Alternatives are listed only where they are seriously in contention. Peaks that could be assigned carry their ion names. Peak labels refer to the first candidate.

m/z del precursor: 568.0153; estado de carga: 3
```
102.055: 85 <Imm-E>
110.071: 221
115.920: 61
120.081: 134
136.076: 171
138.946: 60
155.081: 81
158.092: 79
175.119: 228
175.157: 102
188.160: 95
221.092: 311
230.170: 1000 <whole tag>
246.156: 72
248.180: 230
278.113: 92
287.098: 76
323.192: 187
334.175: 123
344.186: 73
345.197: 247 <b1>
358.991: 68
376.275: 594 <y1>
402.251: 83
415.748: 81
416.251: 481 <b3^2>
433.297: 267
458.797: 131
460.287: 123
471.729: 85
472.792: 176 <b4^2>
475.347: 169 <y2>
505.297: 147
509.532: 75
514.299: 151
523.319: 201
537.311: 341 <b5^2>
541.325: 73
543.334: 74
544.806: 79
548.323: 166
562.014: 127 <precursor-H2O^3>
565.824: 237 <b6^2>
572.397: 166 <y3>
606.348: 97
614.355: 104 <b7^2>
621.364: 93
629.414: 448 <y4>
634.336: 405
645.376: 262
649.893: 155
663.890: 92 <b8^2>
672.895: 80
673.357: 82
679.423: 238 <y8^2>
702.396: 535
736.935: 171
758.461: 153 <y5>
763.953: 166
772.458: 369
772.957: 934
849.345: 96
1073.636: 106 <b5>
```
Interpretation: [TMT6plex]-DK[TMT6plex]ELEGPVK[TMT6plex] (99%)
PTMs: a TMT 6/10/11-plex tag on the N-terminus, a TMT 6/10/11-plex tag on K2 and a TMT 6/10/11-plex tag on K9
Chemical formula: C68[13C]12H135N14[15N]3O22
Theoretical neutral mass: 1701.0281 Da
Mass error: -2.4 ppm
Matched intensity: 38%
Cleavages seen: 7 of 8
Measured neutral mass: 1701.024 Da

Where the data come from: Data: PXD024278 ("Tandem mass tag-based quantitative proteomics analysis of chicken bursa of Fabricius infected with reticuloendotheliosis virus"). The sample originates from Gallus gallus. Sample conditions: strain: specific-pathogen-free chicken; material: bursa of Fabricius; fraction: 8. The digestion used trypsin. The peptide ions were fragmented by HCD; the mass spectrometer was Q Exactive Plus.